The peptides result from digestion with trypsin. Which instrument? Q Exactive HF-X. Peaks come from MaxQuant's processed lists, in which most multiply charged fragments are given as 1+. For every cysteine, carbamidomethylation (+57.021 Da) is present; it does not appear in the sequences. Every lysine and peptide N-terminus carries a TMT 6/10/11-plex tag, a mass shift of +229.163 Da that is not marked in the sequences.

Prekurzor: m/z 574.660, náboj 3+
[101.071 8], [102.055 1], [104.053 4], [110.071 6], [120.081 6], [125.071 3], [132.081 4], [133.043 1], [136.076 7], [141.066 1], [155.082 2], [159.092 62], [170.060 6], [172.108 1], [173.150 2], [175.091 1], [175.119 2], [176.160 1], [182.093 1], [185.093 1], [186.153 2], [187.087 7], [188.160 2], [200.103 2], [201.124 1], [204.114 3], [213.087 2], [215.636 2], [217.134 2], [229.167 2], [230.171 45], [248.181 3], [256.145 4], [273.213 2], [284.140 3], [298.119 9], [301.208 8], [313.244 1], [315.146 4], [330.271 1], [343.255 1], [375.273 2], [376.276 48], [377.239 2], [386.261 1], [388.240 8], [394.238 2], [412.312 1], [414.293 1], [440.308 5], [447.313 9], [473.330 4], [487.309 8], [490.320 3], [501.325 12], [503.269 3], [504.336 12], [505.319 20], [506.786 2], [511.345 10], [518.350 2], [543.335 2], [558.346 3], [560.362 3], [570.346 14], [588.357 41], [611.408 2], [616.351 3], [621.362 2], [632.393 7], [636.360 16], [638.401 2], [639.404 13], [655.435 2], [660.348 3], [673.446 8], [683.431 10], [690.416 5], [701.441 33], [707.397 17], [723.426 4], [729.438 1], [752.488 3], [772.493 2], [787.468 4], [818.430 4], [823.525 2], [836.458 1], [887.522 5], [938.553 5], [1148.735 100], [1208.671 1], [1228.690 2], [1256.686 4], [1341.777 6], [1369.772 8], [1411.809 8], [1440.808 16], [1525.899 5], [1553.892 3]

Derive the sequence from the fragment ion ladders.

The neutral mass calculated from the precursor m/z 574.660 and charge 3+ is 1720.958 Da.

y-ion series, C-terminus onward, starting at 19.018 (water plus a proton):
y1 376.276: +357.258 = K(+229.16)
y2 505.319: +129.043 = E
y3 636.360: +131.041 = M
y4 707.397: +71.037 = A
Beyond the last y ion, up to the whole peptide (MH+): 1014.57 = a stretch that the mass alone does not identify

b ladder, starting at 1.007 for a proton, read from the N-terminus:
b1 301.208: +300.201 = A with the terminal +229.16
b2 388.240: +87.032 = S
b3 501.325: +113.085 = L/I
b4 588.357: +87.032 = S
b5 701.441: +113.084 = L/I
b6 887.522: +186.081 = W

b 887.522 plus y 707.397 differs from the neutral mass plus two protons by 128.05 = Q

The spectrum matches ASLSLWQAMEK, whose calculated mass is 1720.959 Da. The masses do not tell L from I, so that choice is not read from the ladders.

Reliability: 0.99
Labelled peaks: y1 (376.276) | y2 (505.319) | y3 (636.360) | y4 (707.397) | b1 (301.208) | b2 (388.240) | b3 (501.325) | b4 (588.357) | b5 (701.441) | b6 (887.522) | y2-H2O (487.309) | y5-NH3 (818.430) | b4-H2O (570.346) | b5-H2O (683.431) | a1 (273.213) | a3 (473.330) | a4 (560.362) | a5 (673.446) | internal QA-CO (172.108) | internal QA (200.103) | internal SL (201.124) | internal WQ (315.146) | Imm-Q (101.071) | Imm-E (102.055) | Imm-M (104.053) | Imm-W (159.092) | tag ion (230.171)